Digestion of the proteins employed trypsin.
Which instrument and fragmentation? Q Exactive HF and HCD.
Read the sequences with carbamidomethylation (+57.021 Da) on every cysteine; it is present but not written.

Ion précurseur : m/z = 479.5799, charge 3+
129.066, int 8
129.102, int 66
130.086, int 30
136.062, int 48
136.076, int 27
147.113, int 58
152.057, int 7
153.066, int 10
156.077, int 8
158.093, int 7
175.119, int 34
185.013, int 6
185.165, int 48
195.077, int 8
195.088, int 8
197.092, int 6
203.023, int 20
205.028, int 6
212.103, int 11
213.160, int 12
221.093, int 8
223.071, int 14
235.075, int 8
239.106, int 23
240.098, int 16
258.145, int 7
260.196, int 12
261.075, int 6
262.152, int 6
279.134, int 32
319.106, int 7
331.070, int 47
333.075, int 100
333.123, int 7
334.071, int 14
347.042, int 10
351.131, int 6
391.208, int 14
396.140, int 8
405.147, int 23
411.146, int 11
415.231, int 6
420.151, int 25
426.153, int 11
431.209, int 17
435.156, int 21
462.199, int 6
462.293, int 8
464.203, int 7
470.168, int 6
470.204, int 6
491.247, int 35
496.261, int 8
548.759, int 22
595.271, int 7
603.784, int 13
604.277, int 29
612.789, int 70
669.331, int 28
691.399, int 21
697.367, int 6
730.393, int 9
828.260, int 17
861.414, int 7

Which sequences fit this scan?
1) VIQDAEERPHSR (prob. 99%)

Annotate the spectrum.
158.09 y1-NH3; 175.12 y1; 185.17 a2; 213.16 b2; 262.15 y2; 391.21 y6 2+; 491.25 y8 2+; 496.26 y4; 548.76 y9 2+; 603.78 y10-H2O 2+; 604.28 y10-NH3 2+; 612.79 y10 2+; 669.33 y11 2+

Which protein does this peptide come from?
Serine/threonine-protein kinase PLK4 (PLK4, O00444), residues 360 to 371.

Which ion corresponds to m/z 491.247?
You are looking at y8 2+ at m/z 491.247, which corresponds to the last 8 residues (AEERPHSR), charge 2+.